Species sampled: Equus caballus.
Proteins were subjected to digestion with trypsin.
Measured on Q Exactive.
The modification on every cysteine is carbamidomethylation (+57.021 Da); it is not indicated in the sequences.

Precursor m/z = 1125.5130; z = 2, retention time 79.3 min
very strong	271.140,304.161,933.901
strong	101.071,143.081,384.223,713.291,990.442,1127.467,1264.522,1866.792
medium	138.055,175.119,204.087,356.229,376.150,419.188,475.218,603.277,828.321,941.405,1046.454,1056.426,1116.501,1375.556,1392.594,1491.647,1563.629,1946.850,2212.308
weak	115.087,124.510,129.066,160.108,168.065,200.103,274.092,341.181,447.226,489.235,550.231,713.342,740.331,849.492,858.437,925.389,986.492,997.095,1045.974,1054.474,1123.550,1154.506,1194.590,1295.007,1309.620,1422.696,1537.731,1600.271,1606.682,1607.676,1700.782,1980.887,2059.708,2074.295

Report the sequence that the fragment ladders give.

Charge 2+ and m/z 1125.5130 put the neutral mass of the precursor at 2249.011 Da.

y series, C-terminal end first, starting from the mass of water plus a proton (19.018):
y1 175.119: +156.101 = R
y2 304.161: +129.042 = E
y3 419.188: +115.027 = D
y4 550.231: +131.043 = M
y5 713.291: +163.060 = Y
y6 828.321: +115.030 = D
y7 941.405: +113.084 = L/I
y8 1056.426: +115.021 = D
y9 1127.467: +71.041 = A
y10 1264.522: +137.055 = H
y11 1392.594: +128.072 = Q
y12 1491.647: +99.053 = V
y13 1606.682: +115.035 = D
y15 1866.792: +260.110 = a gap that could be L/I + M(+15.99), or P + Y
MH+ - last y ion: 383.23 = an unassigned stretch

b series, reading in from the N-terminus, initial value a proton (1.007):
b2 143.081: +142.074 = maybe A + A
b3 271.140: +128.059 = Q
b4 384.223: +113.083 = L/I
b ion 858.437: +474.214 = an unassigned stretch
b ion 986.492: +128.055 = Q
b ion 1123.550: +137.058 = H
b ion 1194.590: +71.040 = A
b ion 1309.620: +115.030 = D
b ion 1422.696: +113.076 = L/I
b ion 1537.731: +115.035 = D
b ion 1700.782: +163.051 = Y
b ion 1946.850: +246.068 = a gap that could be D + M
From the end of the b ladder to the whole peptide (MH+, less water): 285.16 = a gap that could be E + R, or V + W

From these steps alone: <142.074>QL<260.110>DVQHADLDYMDER. L is written for L/I.

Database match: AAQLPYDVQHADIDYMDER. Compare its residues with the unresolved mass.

The gap of 142.074 is AA, calculated 142.074.
The gap of 260.110 is PY, calculated 260.116.
Whole peptide: calculated 2249.006 Da, measured 2249.011.

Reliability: very high, 99%
Interpreted peaks: 271.14 = b3, 304.16 = y2, 933.90 = y15(2+), 1866.79 = y15, 101.07 = imm(Q), 713.29 = y5, 384.22 = b4, 1264.52 = y10, 990.44 = y16(2+), 1127.47 = y9, 143.08 = b2, 1392.59 = y11, 376.15 = PYD internal, 175.12 = y1, 1056.43 = y8, 828.32 = y6, 1491.65 = y12, 941.41 = y7, 1116.50 = precursor-H2O(2+), 1375.56 = y11-NH3, 475.22 = PYDV internal, 603.28 = PYDVQ internal, 356.23 = a4, 1946.85 = b17, 419.19 = y3, 1194.59 = b11, 550.23 = y4, 1123.55 = b10, 1309.62 = b12, 1537.73 = b14, 1054.47 = y17(2+), 1607.68 = y13 iso1, 986.49 = b9, 925.39 = y15-NH3(2+), 1606.68 = y13, 858.44 = b8, 1422.70 = b13, 115.09 = a2, 1700.78 = b15, 200.10 = AQ internal, 740.33 = PYDVQH internal, 489.24 = LPYD internal